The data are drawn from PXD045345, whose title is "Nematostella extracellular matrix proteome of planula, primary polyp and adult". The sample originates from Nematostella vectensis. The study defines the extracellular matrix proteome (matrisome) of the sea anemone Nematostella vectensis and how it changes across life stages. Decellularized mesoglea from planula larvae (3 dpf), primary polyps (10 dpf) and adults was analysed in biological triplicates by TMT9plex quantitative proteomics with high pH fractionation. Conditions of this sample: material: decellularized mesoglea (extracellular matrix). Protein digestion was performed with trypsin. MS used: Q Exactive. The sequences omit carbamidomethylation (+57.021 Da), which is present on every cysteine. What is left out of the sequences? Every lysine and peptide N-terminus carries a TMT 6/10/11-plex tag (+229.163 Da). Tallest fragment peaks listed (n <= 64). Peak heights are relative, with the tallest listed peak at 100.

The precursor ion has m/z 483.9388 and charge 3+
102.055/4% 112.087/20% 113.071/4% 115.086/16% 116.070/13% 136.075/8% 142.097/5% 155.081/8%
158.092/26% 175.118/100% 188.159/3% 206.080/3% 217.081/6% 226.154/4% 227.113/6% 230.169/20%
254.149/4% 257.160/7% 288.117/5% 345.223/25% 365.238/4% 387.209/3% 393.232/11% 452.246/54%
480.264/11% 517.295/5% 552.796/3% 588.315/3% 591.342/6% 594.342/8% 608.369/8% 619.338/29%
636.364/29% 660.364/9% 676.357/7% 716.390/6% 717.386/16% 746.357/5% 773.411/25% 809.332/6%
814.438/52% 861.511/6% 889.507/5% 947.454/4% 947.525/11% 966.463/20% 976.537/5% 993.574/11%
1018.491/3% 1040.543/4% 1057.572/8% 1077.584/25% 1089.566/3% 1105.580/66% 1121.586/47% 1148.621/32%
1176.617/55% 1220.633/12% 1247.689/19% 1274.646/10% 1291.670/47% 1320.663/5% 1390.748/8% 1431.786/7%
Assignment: YSRPGVSEAVR
Confidence in the match: 0.99
Next best: -
PTMs: only the fixed ones | Chemical formula: C60[13C]4H105N18[15N]O19 | Calculated mass: 1448.7939 Da | Mass error: +0.5 ppm | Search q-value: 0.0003 | Source protein: Collagen alpha-3(VI) chain (NEMVEDRAFT_v1g213152, A7SJB7) | Position in protein: 200-210 | Organism: Nematostella vectensis | Order taken from the database: none
Explained peaks: [(102.06, "immonium E"), (112.09, "immonium R-NH3"), (136.08, "immonium Y"), (155.08, "internal-PG"), (158.09, "y1-NH3"), (175.12, "y1"), (217.08, "internal-SE"), (230.17, "intact tag"), (254.15, "internal-PGV"), (257.16, "y2-NH3"), (288.12, "internal-SEA"), (345.22, "y3"), (365.24, "a1"), (387.21, "b5-NH3^2+"), (393.23, "b1"), (480.26, "b2"), (608.37, "a3"), (619.34, "b3-NH3"), (636.36, "b3"), (660.36, "y6"), (716.39, "b4-NH3"), (717.39, "y7"), (773.41, "b5-NH3"), (814.44, "y8"), (861.51, "a6"), (889.51, "b6"), (976.54, "b7"), (1040.54, "y10-NH3"), (1057.57, "y10"), (1077.58, "a8"), (1105.58, "b8"), (1148.62, "a9"), (1176.62, "b9")]